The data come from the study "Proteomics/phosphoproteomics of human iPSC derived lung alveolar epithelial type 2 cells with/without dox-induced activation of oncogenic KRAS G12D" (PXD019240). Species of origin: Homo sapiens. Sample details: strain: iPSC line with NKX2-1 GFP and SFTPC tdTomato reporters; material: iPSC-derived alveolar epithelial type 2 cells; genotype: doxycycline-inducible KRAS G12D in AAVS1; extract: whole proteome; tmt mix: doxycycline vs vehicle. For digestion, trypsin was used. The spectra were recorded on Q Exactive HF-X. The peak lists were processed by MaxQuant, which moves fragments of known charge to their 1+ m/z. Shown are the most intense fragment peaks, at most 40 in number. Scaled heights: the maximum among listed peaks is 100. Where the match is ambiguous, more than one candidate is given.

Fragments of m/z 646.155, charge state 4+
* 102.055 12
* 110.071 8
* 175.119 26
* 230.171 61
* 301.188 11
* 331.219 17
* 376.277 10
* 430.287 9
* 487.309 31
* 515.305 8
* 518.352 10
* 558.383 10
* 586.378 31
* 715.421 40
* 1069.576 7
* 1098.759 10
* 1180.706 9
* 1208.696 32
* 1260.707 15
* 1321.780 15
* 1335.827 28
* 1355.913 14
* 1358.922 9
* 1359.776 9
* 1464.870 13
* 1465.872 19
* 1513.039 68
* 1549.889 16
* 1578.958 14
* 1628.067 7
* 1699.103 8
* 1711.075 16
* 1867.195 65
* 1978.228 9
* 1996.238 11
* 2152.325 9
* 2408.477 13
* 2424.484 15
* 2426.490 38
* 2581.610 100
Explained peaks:
175.12  y1 +R
1098.76  y8
1513.04  y10 +GK(tmt)
1628.07  y11 +D
1699.10  y12 +A
1867.20  y14 +PA
1996.24  y15 +E
2152.33  y17 +GV
331.22  b1 +(tmt)-T
430.29  b2 +V
487.31  b3 +G
586.38  b4 +V
715.42  b5 +E
1069.58  b9
1978.23  y15-H2O
558.38  a4
2581.61  precursor
102.06  E immonium
230.17  tag ion
Assignment: (tmt)-TVGVEPAADGK(tmt)GVVVVIK(tmt)R
Reliability: 99%
Close rivals: nothing close
Modifications: a TMT 6/10/11-plex tag on the N-terminus, a TMT 6/10/11-plex tag on K11 and a TMT 6/10/11-plex tag on K18
Bonds covered: 10 of 18
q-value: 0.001
Source protein: Large ribosomal subunit protein eL28 (RPL28, P46779)
Taxon: Homo sapiens
Observed mass: 2580.591 Da